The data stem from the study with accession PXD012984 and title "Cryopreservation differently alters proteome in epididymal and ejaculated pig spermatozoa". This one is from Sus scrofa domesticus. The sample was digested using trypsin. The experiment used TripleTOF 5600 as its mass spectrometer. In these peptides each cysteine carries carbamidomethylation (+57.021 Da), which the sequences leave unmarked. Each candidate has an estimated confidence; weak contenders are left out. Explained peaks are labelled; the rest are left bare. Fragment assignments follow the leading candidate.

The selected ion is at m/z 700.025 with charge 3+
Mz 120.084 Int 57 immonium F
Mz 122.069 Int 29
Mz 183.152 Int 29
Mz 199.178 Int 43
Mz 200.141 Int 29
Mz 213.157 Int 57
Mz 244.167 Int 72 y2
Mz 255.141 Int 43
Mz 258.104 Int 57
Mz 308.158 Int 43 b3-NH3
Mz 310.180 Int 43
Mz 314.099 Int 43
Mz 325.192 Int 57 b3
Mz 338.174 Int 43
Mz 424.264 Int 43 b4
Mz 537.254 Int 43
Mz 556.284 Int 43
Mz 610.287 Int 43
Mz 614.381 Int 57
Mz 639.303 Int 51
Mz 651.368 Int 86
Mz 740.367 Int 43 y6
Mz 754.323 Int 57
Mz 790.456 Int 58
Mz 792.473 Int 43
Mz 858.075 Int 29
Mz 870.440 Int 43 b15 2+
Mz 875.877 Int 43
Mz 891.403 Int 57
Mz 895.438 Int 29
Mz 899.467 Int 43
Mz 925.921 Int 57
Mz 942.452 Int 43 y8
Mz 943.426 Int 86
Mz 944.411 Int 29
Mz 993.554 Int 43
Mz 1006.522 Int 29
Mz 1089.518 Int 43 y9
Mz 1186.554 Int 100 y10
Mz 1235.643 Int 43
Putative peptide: NPIVLNFNPFMAFHPDPK
Confidence: 0.90
Could also be: n/a
Modifications: none
Molecular formula: C100H144N24O24S
Matched intensity: 28%
Precursor neutral mass: 2097.053 Da
Residues whose order the peaks leave open: N1-I3, L5-N8, M11-A12, F13-P15, P17-K18